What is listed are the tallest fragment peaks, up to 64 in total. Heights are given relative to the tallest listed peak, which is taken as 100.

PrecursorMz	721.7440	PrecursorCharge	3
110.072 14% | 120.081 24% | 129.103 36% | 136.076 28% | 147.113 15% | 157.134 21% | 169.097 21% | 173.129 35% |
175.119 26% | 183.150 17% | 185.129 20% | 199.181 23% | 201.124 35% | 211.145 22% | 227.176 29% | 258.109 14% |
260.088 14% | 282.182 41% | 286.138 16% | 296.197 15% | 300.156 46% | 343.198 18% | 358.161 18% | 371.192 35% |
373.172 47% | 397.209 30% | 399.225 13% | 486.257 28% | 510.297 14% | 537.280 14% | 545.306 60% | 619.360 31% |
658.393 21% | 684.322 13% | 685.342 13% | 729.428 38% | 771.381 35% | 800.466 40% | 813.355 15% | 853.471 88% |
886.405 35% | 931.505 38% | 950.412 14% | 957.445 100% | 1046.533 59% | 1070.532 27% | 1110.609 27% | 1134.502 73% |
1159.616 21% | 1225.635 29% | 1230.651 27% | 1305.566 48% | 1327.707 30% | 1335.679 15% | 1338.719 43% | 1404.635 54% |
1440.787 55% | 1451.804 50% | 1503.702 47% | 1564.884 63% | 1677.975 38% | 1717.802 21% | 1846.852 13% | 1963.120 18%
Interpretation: LSGDIIIILDEKPHPVFTR (99%)
Modified residues: none; Molecular formula: C100H163N25O28; Monoisotopic mass: 2162.2099 Da; Precursor mass error: +0.1 ppm; Explained intensity: 32%; Bonds covered: 11 of 18; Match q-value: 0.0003; Source protein: Chaperone protein DnaJ, putative (30J2.30, Q585V4); Protein positions: 239-257
Fragment assignments: 175.119 -> y1, 619.360 -> y5, 853.471 -> y7, 1110.609 -> y9, 1225.635 -> y10, 1338.719 -> y11, 1451.804 -> y12, 1564.884 -> y13, 1677.975 -> y14, 1963.120 -> y17, 201.124 -> b2, 373.172 -> b4, 486.257 -> b5, 173.129 -> a2, 260.088 -> internal SGD, 358.161 -> internal LDE, 399.225 -> internal GDII, 110.072 -> imm(H), 120.081 -> imm(F)

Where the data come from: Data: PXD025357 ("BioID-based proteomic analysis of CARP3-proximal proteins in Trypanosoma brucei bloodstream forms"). The sample was taken from Trypanosoma brucei. The peptides come from proteins digested with trypsin. The instrument in this experiment was Q Exactive. Fragments with a clear isotope pattern were recalculated as singly charged ions.